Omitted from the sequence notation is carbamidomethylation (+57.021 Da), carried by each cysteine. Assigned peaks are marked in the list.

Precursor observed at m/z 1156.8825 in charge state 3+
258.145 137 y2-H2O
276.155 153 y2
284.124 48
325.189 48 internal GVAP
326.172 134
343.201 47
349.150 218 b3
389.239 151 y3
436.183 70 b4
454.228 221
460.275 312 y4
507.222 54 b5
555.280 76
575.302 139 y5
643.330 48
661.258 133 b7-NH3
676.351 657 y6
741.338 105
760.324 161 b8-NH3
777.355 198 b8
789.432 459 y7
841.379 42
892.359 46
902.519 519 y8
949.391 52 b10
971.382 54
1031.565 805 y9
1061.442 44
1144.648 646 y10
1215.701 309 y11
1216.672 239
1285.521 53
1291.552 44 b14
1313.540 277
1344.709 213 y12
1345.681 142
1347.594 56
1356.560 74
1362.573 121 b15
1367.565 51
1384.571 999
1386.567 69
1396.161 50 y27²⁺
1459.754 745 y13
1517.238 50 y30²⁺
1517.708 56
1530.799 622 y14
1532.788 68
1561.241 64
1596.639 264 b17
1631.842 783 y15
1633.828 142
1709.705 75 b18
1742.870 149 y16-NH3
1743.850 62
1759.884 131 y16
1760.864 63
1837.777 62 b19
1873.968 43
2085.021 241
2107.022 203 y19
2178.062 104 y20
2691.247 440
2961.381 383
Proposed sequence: YGQSAGNVGDEGGVAPDIQTADEALELITDAIEK with a sodium ion in place of a proton (+21.982 Da); the site is not settled [90%]
From protein: Enolase (BJF96_g7533, A0A2J8FR21)

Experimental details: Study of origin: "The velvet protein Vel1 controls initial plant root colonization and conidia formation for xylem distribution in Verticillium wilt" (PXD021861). The sample analysed here came from Verticillium dahliae JR2. Conditions of this sample: strain: JR2; material: mycelium; medium: potato dextrose medium; time: 72 h growth; extract: GFP-Trap affinity pull-down. Enzyme used for proteolysis: trypsin. Acquisition was done on Q Exactive HF. Fragment peaks have been charge-reduced to 1+ wherever their charge could be determined.